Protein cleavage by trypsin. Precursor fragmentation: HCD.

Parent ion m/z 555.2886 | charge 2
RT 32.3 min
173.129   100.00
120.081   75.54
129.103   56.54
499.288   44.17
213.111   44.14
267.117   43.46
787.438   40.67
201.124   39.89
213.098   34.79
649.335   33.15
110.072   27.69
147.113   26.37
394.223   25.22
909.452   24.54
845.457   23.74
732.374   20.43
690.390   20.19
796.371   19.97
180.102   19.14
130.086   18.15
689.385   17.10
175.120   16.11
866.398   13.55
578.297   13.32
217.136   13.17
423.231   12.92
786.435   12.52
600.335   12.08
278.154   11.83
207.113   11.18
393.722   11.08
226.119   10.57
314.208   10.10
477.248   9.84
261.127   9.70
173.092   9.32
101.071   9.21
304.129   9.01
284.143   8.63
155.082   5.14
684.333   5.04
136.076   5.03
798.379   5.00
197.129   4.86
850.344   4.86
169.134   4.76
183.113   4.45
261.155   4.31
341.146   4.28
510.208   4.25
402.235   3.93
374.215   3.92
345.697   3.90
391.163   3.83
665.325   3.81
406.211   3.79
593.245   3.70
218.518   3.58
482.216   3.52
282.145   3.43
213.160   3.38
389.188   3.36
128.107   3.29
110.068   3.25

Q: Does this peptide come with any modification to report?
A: Yes. What should be reported: oxidation on M4.

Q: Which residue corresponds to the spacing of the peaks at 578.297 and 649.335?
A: For a gap of 71.038, the match is alanine (A), with residue mass 71.037.

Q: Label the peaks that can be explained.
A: 147.113 is y1 +K; 278.154 is y2 +M; 406.211 is y3 +Q; 477.248 is y4 +A; 578.297 is y5 +T; 649.335 is y6 +A; 796.371 is y7 +M[Oxidation]; 909.452 is y8 +L; 201.124 is b2 +TV; 314.208 is b3 +L; 129.103 is y1-18; 130.086 is y1-17; 261.127 is y2-17; 389.188 is y3-17; 732.374 is y7-64; 845.457 is y8-64; 183.113 is b2-18; 173.129 is a2; 391.163 is int(M[Oxidation]ATA); 101.071 is immonium Q

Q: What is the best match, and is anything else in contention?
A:
1. TVLM[Oxidation]ATAQMK, 99%
Probably co-isolated: LKGEATVSFDDPPSAK (3+), giving 402.235 is y4; 499.288 is b5; 600.335 is b6; 786.435 is b8